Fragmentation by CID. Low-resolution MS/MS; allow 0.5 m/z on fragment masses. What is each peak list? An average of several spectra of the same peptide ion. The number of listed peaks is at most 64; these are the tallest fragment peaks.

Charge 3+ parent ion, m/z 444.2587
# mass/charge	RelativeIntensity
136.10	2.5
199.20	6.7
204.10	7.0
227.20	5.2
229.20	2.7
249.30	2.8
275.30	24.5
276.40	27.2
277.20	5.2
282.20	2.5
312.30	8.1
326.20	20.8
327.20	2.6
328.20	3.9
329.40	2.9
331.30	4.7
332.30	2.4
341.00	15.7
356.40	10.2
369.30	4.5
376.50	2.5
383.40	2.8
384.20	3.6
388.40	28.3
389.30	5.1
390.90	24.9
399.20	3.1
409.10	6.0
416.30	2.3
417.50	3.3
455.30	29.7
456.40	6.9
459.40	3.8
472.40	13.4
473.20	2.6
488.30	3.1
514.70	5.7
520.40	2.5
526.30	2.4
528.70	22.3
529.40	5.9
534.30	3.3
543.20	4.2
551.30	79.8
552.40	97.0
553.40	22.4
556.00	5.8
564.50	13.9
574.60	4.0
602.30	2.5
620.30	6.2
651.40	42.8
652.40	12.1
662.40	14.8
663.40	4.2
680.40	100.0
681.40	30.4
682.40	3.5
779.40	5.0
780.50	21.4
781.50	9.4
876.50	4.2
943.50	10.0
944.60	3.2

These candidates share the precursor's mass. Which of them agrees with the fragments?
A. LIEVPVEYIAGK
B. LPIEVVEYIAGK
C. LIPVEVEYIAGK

Option: A; peptide: LIEVPVEYIAGK. Matching b and y ions: 17 for A, 12 for B and 13 for C.

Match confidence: 0.99
Peak assignments: y6 680.40, b5 552.40, y5 551.30, b6 651.40, y6 M+1 681.40, b4 455.30, y4 388.40, y5^2 276.40, b7^2 390.90, y3 275.30, b5 M+1 553.40, b9^2 528.70, b7 780.50, b6^2 326.20, y6^2 341.00, y6-H2O 662.40, b10^2 564.50, b8^2 472.40, b6 M+1 652.40, b3 356.40, b8 943.50, b7 M+1 781.50, y2 204.10, b4 M+1 456.40, a2 199.20, b2 227.20, y4 M+1 389.30, y7 779.40, y8 876.50, a3 328.20, b8 M+1 944.60, y9^2 488.30, Y immonium 136.10